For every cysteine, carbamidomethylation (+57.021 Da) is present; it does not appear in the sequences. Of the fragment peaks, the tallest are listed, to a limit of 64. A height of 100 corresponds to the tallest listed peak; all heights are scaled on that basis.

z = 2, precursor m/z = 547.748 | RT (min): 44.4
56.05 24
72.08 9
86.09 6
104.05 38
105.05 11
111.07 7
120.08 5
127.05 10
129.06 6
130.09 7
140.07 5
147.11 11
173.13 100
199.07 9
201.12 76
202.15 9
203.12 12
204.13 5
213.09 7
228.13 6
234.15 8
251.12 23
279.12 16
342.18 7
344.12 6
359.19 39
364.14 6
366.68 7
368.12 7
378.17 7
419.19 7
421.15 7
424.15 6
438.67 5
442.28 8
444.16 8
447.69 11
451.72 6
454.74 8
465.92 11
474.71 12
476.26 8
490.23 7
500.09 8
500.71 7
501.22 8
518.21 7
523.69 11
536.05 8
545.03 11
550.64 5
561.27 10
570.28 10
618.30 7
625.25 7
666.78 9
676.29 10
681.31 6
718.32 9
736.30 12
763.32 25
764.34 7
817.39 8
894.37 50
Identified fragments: 147.11 y1+, 359.19 y3+, 490.23 y4+, 561.27 y5+, 676.29 y6+, 763.32 y7+, 894.37 y8+, 447.69 y8++, 201.12 b2+, 419.19 b4+, 736.30 b7+, 130.09 y1-NH3+, 173.13 a2+, 213.09 int PD, 86.09 L/I immonium, 104.05 M immonium
Plausible peptides: {"SLMSDAMPDK": 0.99}
PTMs: none
Elemental formula: C44H75N11O17S2
Calculated monoisotopic mass: 1093.4784 Da
Backbone bonds with an ion: 7 of 9
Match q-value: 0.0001
From protein: 2-oxoglutarate synthase subunit KorA (porA, I3R4C1)
Protein positions: 175-184
Precursor neutral mass: 1093.481 Da
Order taken from the database: S1-L2, P8-D9

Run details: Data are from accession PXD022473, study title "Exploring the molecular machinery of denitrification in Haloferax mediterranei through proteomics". Biological source: Haloferax mediterranei ATCC 33500. Experimental condition: strain: R-4 (ATCC 33500); material: membrane fraction (detergent micelles); genotype: wild type; treatment: anaerobic with 50 mM nitrate (denitrifying); time: 6 days anaerobic incubation; medium: 20% salt water with 0.5% yeast extract; extract: Triton X-100 solubilised membrane proteins; method: reversed-phase peptide LC, positive ESI QTOF, Auto MS/MS. enzyme=trypsin. Fragmentation was done with CID.